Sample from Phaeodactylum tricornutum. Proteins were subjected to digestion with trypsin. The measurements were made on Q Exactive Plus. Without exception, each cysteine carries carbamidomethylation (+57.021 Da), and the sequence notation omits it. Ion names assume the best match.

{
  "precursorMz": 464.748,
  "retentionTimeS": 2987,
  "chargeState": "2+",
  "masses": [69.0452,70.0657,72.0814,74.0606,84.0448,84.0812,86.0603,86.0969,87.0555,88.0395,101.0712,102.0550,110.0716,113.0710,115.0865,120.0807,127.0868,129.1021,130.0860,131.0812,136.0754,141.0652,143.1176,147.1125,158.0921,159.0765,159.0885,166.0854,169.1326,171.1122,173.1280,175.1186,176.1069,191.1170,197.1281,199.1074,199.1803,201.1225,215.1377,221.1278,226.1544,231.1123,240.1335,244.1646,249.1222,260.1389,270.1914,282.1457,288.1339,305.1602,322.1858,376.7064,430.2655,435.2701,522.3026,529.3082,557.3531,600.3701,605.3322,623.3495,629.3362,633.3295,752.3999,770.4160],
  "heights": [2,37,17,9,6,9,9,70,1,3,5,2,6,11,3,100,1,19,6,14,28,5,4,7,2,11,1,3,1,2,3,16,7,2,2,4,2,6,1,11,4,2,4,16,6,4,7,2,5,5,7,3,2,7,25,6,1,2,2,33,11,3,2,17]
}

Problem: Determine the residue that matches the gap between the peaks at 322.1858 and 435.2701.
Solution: Gap: 113.0843 | Match: leucine or isoleucine (L/I) | Residue mass: 113.0841

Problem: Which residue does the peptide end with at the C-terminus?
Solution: The residue is arginine (R).

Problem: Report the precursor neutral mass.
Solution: Result 927.481 Da; calc: (m/z − 1.00728) × 2.

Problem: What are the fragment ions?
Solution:
| m/z | ion |
|---|---|
| 74.0606 | immonium T |
| 86.0969 | immonium L/I |
| 120.0807 | immonium F |
| 131.0812 | a2+ |
| 141.0652 | b2-H2O+ |
| 158.0921 | y1-NH3+ |
| 159.0765 | b2+ |
| 173.1280 | int. SL-CO |
| 175.1186 | y1+ |
| 201.1225 | int. SL |
| 221.1278 | int. TF-CO |
| 231.1123 | int. TF-H2O |
| 249.1222 | int. TF |
| 288.1339 | b3-H2O+ |
| 305.1602 | y2-NH3+ |
| 322.1858 | y2+ |
| 376.7064 | y6-H2O++ |
| 435.2701 | y3+ |
| 522.3026 | y4+ |
| 623.3495 | y5+ |
| 752.3999 | y6-H2O+ |
| 770.4160 | y6+ |

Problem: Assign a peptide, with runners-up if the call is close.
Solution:
1) GTFTSLFR (firm, 99%)